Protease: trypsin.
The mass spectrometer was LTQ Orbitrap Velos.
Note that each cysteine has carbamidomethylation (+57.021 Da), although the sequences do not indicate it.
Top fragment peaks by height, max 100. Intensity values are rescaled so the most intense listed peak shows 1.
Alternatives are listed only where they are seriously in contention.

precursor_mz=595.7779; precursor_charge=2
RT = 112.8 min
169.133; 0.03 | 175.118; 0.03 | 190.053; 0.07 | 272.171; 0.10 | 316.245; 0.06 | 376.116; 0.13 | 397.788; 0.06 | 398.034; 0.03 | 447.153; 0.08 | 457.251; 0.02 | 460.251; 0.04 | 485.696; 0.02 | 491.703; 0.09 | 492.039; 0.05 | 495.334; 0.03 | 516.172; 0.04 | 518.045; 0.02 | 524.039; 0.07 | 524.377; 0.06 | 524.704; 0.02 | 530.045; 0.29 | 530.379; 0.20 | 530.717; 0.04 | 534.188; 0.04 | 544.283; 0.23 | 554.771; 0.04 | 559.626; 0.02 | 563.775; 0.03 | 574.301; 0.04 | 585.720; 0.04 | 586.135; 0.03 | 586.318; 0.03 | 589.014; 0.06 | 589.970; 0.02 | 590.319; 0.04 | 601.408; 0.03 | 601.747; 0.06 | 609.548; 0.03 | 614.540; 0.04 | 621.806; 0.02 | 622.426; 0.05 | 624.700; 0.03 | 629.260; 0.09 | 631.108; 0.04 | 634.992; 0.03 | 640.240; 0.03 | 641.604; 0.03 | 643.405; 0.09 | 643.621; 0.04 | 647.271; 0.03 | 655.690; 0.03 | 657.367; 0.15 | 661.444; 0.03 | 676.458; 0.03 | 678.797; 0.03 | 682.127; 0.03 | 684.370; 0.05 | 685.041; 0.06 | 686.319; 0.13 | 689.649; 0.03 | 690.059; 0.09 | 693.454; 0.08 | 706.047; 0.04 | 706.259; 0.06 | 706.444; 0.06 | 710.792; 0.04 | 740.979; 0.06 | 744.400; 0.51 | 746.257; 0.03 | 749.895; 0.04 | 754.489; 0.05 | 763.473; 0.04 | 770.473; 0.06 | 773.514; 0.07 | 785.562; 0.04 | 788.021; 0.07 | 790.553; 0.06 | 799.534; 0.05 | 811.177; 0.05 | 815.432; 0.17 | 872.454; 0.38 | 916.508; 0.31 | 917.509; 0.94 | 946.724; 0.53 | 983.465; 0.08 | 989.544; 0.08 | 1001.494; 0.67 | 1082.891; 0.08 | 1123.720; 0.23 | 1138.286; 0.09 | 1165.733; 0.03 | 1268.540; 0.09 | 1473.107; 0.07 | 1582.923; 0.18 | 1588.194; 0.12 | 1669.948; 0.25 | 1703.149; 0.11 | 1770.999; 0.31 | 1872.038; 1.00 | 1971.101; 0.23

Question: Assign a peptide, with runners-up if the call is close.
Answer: [Acetyl]-M[Oxidation]EGASISANPR, 0.99

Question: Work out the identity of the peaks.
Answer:
mz,ion
175.118,y1
190.053,b1
272.171,y2
376.116,b3
447.153,b4
457.251,y4
516.172,b5-H2O
534.188,b5
544.283,y5
563.775,parent-CH4SO(2+)
629.260,b6-H2O
647.271,b6
657.367,y6
744.400,y7
815.432,y8
872.454,y9
1001.494,y10

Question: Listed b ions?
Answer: b1, b3, b4, b5 and b6.

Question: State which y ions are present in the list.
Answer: y1, y2, y4, y5, y6, y7, y8, y9 and y10.

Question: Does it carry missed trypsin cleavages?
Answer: None.